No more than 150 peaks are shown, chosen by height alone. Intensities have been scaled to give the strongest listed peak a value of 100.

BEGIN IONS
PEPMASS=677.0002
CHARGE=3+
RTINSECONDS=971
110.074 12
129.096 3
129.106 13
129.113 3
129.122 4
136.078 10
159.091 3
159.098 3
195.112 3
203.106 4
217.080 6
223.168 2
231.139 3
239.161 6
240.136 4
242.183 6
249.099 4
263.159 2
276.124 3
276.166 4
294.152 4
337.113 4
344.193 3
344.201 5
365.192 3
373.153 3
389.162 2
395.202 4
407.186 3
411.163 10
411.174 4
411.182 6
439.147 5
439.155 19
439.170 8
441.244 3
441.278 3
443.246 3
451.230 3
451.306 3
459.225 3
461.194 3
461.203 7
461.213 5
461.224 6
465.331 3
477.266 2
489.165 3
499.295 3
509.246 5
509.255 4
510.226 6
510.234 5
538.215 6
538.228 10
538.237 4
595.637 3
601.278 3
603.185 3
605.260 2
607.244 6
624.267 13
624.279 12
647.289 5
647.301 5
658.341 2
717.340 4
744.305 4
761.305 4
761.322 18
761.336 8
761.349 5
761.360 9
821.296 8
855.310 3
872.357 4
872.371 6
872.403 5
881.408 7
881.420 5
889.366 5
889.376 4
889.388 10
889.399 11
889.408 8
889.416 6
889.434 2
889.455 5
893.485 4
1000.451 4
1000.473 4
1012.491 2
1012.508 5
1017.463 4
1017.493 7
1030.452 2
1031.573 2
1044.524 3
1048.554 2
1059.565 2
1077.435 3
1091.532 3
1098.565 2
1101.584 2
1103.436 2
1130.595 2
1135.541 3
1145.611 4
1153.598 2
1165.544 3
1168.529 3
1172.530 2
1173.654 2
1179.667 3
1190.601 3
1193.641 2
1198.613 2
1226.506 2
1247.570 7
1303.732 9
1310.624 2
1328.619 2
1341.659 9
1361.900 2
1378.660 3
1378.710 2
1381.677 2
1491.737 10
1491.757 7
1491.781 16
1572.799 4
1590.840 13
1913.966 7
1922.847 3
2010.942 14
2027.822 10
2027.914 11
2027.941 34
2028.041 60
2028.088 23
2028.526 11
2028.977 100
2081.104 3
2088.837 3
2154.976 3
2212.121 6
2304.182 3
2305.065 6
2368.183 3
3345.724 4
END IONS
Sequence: DEGHVLTFLKQHYGRDN (prob. 99%)
Modifications: none | Formula: C89H133N27O28 | Theoretical neutral mass: 2027.9813 Da | Precursor error: -1.3 ppm | Share of listed intensity explained: 21% | From protein: Sulfhydryl oxidase 2 (QSOX2, Q6ZRP7) | Precursor neutral mass: 2027.979 Da | Residues whose order the peaks leave open: E2-H4, T7-F8, G14-N17
Explained peaks: b4 439.155, y12 1491.781, y13 1590.840, imm. H 110.074, y5 624.279, a4 411.163, b5 538.228, y7 889.388, imm. Y 136.078, y6 761.336, y16 1913.966, y8 1017.493, y7-NH3 872.371, y5-NH3 607.244, a2 217.080, b9 1012.508, a5 510.234, y4 461.213, b8-H2O 881.420, y8++ 509.246, y6-NH3 744.305, y13-H2O 1572.799, y8-NH3 1000.451, imm. R 129.113, y11 1378.660, y9 1130.595

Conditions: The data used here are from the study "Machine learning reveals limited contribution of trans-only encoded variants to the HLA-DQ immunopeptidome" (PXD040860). Organism(s): Homo sapiens. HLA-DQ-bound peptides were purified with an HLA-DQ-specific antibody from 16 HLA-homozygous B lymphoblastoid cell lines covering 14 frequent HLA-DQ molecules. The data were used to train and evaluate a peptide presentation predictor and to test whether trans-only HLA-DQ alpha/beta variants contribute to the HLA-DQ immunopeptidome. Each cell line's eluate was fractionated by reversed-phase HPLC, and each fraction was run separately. Sample details: run type: fraction series; strain: IHW09072; material: HLA-homozygous B lymphoblastoid cells; medium: RPMI with 15% fetal bovine serum and sodium pyruvate; extract: HLA-DQ-bound peptides (SPVL3 antibody affinity eluate); fraction: RP-HPLC fraction 22. The peptides were not produced by a protease digestion step. What were the spectra measured on? TripleTOF 5600.